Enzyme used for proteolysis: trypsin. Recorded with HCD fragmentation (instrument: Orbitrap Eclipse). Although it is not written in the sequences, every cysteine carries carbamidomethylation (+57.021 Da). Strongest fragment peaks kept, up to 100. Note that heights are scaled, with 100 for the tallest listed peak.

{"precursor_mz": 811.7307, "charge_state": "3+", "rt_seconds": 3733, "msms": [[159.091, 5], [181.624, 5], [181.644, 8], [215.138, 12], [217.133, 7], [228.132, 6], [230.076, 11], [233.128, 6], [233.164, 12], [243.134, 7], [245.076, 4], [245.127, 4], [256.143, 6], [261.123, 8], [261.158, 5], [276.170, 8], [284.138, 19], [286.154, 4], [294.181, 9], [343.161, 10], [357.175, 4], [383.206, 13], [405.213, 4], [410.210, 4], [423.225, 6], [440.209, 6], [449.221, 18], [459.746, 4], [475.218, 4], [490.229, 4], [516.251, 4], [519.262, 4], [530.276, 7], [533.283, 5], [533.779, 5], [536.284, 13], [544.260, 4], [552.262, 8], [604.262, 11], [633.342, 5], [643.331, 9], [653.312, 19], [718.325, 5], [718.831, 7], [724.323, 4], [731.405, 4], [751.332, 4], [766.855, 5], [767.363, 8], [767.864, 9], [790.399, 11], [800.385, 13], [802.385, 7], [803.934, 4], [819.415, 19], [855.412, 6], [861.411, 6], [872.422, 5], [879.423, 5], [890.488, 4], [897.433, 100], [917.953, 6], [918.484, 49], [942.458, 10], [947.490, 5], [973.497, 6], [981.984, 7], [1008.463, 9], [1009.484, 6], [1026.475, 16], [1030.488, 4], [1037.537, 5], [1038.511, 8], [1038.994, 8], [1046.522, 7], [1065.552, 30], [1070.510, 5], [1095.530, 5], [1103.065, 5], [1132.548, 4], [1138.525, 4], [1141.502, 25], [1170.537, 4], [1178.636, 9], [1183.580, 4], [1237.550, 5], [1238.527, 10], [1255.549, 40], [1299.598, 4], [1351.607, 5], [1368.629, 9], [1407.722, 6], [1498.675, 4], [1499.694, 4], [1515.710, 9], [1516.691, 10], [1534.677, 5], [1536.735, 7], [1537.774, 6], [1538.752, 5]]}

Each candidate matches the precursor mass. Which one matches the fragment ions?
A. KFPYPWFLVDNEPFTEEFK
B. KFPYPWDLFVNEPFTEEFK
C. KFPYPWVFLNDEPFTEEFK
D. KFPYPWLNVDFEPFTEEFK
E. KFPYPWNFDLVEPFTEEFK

Which one? C, KFPYPWVFLNDEPFTEEFK.

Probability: 99%
Labelled peaks: W immonium 159.09, int FP-28 217.13, int LN 228.13, int ND 230.08, int PY-28 233.13, int FL-28 233.16, int DE 245.08, int FP 245.13, int PW-28 256.14, int PY 261.12, int FL 261.16, b2 276.17, int PW 284.14, int WV 286.15, y2 294.18, int LND 343.16, int PWV 383.21, y3-18 405.21, b6^2 410.21, y3 423.23, y7-18^2 440.21, y7^2 449.22, b7^2 459.75, int EPFT 475.22, int FLND 490.23, b4-17 519.26, int PWVF 530.28, b8^2 533.28, b4 536.28, y4 552.26, int PFTEE 604.26, b5 633.34, y5 653.31, int PFTEEF 751.33, y6 800.39, b6-17 802.39, b6 819.42, y7-18 879.42, a7 890.49, y7 897.43, b7 918.48, y8-18 1008.46, y8 1026.48, b8 1065.55, b17^2 1070.51, y9 1141.50, b9 1178.64, y10-18 1237.55, y10-17 1238.53, y10 1255.55, y11-17 1351.61, y11 1368.63, b11 1407.72, y12-17 1498.68, y12 1515.71, b12 1536.74